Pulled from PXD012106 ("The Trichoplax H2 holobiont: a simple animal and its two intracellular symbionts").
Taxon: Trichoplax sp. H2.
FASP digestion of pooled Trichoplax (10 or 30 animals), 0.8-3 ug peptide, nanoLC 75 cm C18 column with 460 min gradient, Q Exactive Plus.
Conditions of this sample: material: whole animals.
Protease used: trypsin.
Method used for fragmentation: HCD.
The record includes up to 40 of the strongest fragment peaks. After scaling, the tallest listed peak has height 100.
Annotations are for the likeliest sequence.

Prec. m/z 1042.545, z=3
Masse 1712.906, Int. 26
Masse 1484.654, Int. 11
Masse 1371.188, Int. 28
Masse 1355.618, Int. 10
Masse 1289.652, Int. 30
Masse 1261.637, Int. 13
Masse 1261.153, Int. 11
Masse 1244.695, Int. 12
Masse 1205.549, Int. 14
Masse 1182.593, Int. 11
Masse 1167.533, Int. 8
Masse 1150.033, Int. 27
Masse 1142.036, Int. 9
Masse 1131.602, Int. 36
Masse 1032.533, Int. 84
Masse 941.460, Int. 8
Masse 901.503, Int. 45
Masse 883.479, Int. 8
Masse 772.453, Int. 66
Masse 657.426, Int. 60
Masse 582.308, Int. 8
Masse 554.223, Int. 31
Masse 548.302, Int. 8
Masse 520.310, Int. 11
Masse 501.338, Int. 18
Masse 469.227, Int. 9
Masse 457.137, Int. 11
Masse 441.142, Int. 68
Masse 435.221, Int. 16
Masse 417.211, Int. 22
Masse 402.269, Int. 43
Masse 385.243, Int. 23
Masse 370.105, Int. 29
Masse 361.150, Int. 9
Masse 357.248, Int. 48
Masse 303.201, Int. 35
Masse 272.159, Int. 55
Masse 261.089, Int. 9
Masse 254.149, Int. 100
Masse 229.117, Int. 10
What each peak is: 229.12 -> int(LD), 254.15 -> b3-H2O, 261.09 -> int(ME), 272.16 -> b3, 303.20 -> y3, 357.25 -> a4, 385.24 -> b4, 402.27 -> y4, 435.22 -> int(SAIY), 469.23 -> int(PIEE), 501.34 -> y5, 520.31 -> a5, 548.30 -> b5, 582.31 -> int(PIEEL), 657.43 -> y7, 772.45 -> y8, 883.48 -> y9-H2O, 901.50 -> y9, 941.46 -> b17(2+), 1032.53 -> y10, 1131.60 -> y11, 1244.70 -> y12, 1261.15 -> y23(2+), 1289.65 -> y24(2+), 1371.19 -> y25(2+), 1712.91 -> y16
Peptide: LSAIYGGTYMLDKPIEELVMEN(+0.98)GVVVGVK (near certain)
Modifications: deamidation on N22 | Molecular formula: C141H229N31O44S2 | Calculated monoisotopic mass: 3124.6076 Da | Intensity explained: 75% | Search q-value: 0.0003 | Protein match: Rab GDP dissociation inhibitor (TRIADDRAFT_35792, B3RUT3)